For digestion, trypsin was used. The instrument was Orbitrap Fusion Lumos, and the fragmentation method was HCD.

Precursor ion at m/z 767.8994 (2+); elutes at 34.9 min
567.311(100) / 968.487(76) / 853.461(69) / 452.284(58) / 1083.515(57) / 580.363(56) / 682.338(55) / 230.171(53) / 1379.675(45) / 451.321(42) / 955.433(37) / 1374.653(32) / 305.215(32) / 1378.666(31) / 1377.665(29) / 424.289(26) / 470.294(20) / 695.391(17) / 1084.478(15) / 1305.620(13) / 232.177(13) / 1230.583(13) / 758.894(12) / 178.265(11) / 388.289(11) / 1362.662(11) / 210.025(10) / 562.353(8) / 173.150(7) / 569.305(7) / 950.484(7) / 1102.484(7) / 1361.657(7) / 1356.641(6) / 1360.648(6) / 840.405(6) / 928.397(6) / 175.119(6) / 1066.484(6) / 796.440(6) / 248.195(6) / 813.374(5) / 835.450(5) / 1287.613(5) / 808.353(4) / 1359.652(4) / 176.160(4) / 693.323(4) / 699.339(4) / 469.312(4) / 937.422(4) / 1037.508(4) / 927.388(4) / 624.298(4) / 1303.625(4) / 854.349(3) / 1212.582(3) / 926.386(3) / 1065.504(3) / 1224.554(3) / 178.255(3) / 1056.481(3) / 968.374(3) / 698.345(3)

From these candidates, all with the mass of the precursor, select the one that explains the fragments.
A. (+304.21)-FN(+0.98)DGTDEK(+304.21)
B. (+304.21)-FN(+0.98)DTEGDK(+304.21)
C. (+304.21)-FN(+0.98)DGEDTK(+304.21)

Answer: A
b and y ions matched: 13 for A, 8 for B and 9 for C.

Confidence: near certain
Fragment ions:
305.215 → whole tag
424.289 → a1+
451.321 → y1+
452.284 → b1+
562.353 → y2-H2O+
567.311 → b2+
580.363 → y2+
682.338 → b3+
695.391 → y3+
758.894 → parent-H2O++
796.440 → y4+
835.450 → y5-H2O+
840.405 → b5+
853.461 → y5+
937.422 → b6-H2O+
950.484 → y6-H2O+
955.433 → b6+
968.487 → y6+
1056.481 → a7+
1065.504 → y7-H2O+
1083.515 → y7+
1084.478 → b7+